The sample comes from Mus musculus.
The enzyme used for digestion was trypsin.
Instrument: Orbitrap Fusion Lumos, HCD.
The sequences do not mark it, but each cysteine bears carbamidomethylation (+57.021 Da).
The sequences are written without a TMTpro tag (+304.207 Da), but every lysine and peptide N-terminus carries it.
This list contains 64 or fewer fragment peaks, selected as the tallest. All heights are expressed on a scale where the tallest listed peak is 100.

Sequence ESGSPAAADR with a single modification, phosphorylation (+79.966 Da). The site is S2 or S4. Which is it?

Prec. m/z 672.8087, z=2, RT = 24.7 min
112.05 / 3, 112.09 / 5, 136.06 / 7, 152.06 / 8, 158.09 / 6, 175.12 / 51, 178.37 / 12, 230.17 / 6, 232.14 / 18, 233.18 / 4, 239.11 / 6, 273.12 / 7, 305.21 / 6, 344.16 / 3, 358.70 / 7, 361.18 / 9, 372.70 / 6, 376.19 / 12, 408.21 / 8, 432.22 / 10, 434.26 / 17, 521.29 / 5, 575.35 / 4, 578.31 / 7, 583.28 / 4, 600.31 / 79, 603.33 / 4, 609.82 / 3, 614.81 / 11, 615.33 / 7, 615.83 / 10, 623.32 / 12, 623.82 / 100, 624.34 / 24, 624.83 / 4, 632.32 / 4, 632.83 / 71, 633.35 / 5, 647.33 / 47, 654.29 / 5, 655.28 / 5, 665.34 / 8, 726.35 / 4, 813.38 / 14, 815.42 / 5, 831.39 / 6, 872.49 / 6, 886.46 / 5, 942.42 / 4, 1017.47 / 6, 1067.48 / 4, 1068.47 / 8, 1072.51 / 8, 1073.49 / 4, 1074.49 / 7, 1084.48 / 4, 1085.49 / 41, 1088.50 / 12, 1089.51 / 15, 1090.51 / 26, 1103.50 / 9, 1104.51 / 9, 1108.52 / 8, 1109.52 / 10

Result: site S4, ESGS[Phospho]PAAADR. Checked against b2 at 521.29 and b3 at 578.31: S4 fits, no fit for S2.

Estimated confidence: secure
Labelled peaks: R-NH3 immonium = 112.09 | y1-NH3 = 158.09 | y1 = 175.12 | y2-NH3 = 273.12 | cleaved tag = 305.21 | y3-NH3 = 344.16 | y3 = 361.18 | y4 = 432.22 | b1 = 434.26 | b2 = 521.29 | b3 = 578.31 | y6-NH3 = 583.28 | y6 = 600.31 | prec-H3PO4++ = 623.82 | b4-H3PO4 = 647.33 | y8-H3PO4 = 726.35 | y9-H3PO4 = 813.38 | b6-H3PO4 = 815.42 | b7-H3PO4 = 886.46